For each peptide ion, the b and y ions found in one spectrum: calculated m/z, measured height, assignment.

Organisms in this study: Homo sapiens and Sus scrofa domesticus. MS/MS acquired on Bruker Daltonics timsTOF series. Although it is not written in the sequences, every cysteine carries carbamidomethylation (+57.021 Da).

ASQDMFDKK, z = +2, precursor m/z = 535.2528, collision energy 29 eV
275.208 ... 75 [y2]
287.135 ... 100 [b3]
390.235 ... 48 [y3]
402.162 ... 54 [b4]
533.202 ... 74 [b5]
537.303 ... 51 [y4]
668.344 ... 55 [y5]
783.371 ... 81 [y6]
795.298 ... 40 [b7]
911.429 ... 81 [y7]
923.393 ... 58 [b8]
998.461 ... 46 [y8]

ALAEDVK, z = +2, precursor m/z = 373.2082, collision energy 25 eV
246.181 ... 58 [y2]
361.208 ... 62 [y3]
490.251 ... 94 [y4]
561.288 ... 100 [y5]
674.372 ... 79 [y6]

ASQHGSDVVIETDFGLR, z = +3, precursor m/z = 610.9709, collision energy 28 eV
345.224 ... 12 [y3]
354.687 ... 47 [y6^2+]
391.675 ... 47 [b8^2+]
419.209 ... 74 [y7^2+]
441.209 ... 35 [b9^2+]
475.751 ... 51 [y8^2+]
492.293 ... 21 [y4]
497.751 ... 48 [b10^2+]
562.273 ... 79 [b11^2+]
607.320 ... 29 [y5]
612.796 ... 16 [b12^2+]
683.274 ... 61 [b7]
708.367 ... 75 [y6]
782.343 ... 100 [b8]
837.410 ... 63 [y7]
881.411 ... 45 [b9]
950.494 ... 55 [y8]
994.495 ... 17 [b10]